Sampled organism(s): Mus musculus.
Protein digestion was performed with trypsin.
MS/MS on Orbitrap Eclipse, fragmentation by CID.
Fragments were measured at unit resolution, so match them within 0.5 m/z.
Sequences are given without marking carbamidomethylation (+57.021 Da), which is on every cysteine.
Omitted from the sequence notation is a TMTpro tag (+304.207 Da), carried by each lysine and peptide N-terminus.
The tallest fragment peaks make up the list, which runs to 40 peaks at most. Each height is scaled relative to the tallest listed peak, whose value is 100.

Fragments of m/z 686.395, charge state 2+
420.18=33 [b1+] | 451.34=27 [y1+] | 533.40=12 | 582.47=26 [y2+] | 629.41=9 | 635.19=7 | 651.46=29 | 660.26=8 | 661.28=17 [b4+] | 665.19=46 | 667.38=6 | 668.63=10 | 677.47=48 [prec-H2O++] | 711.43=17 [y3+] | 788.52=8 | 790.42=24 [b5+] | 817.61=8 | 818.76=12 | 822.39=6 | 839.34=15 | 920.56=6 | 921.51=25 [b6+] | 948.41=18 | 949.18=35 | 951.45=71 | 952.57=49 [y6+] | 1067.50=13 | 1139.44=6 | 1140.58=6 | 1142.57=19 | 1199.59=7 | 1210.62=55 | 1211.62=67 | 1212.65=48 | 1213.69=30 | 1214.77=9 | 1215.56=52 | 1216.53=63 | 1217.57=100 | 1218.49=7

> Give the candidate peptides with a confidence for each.
DAAVEMK (prob. 90%)

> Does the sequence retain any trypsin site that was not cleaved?
No site was missed.